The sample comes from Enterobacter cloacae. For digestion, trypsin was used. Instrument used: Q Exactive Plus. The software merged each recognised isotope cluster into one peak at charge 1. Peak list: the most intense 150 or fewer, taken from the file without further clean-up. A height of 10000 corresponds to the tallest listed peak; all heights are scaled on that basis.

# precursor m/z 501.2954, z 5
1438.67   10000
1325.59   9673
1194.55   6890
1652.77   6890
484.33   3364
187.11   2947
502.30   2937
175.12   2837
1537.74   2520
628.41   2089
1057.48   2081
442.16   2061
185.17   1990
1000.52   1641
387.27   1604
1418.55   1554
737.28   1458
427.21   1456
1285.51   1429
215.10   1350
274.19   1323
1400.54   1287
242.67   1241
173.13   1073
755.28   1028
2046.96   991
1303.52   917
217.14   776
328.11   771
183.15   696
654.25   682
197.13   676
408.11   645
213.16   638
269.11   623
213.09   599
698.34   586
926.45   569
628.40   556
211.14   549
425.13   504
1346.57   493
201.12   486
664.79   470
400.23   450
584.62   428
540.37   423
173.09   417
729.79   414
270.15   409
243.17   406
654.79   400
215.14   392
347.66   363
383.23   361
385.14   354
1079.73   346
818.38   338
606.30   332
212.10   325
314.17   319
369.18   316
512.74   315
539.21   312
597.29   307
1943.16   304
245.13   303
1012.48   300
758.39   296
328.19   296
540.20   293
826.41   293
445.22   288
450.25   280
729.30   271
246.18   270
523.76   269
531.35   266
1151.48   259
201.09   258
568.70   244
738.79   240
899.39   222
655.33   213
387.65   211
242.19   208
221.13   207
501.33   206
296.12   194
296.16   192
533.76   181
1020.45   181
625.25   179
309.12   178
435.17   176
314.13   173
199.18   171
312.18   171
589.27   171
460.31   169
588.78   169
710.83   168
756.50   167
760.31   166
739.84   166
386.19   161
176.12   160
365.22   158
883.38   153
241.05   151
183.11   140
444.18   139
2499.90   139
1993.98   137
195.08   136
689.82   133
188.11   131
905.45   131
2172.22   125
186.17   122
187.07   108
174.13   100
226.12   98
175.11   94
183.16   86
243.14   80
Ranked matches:
1) LVAEFHDLIHTFPILKPATIVK - 0.90
Mods: none
Formula: C121H192N28O29
Error: -0.2 ppm
Cleavages seen: 8 of 21
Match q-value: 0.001
Neutral mass: 2501.441 Da
Residues whose order the peaks leave open: L1-V2, A3-F5, H6-F12, P13-L15, T19-I20, V21-K22
Ion assignments: 246.18 (y2), 460.31 (y4), 531.35 (y5), 628.40 (y6), 756.50 (y7), 1079.73 (y10), 540.37 (y10(2+)), 1943.16 (y17), 213.16 (b2), 185.17 (a2), 186.17 (a2 iso1)